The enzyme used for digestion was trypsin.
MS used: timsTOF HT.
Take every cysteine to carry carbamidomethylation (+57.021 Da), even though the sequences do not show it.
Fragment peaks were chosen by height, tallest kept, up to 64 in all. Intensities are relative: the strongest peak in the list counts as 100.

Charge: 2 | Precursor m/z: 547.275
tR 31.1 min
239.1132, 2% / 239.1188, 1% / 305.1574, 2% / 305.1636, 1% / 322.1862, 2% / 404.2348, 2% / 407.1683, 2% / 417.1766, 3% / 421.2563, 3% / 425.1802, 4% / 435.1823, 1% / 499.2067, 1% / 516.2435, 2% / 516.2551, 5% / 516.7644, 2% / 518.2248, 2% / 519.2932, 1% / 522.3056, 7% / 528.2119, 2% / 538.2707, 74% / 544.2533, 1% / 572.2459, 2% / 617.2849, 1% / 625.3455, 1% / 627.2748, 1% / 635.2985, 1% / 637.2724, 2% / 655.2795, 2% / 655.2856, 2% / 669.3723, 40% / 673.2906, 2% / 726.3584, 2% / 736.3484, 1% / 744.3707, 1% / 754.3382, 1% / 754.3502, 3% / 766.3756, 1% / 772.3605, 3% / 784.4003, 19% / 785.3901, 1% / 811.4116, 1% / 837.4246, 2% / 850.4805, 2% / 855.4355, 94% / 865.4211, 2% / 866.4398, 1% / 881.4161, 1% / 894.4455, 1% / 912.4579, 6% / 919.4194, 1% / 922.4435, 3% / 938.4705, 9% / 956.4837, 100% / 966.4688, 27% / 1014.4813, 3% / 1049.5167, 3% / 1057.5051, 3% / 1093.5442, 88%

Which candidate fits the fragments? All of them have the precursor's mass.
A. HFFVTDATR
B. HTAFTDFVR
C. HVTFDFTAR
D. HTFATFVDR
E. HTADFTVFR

E, HTADFTVFR.

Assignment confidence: 99%
Interpreted peaks:
  239.1132 b_2+
  305.1636 y_2-NH3+
  322.1862 y_2+
  404.2348 y_3-NH3+
  407.1683 b_4-H2O+
  421.2563 y_3+
  425.1802 b_4+
  522.3056 y_4+
  538.2707 p-H2O++
  544.2533 a_5+
  572.2459 b_5+
  655.2856 b_6-H2O+
  669.3723 y_5+
  673.2906 b_6+
  744.3707 a_7+
  754.3502 b_7-H2O+
  772.3605 b_7+
  784.4003 y_6+
  837.4246 y_7-H2O+
  855.4355 y_7+
  919.4194 b_8+
  938.4705 y_8-H2O+
  956.4837 y_8+
  1093.5442 p+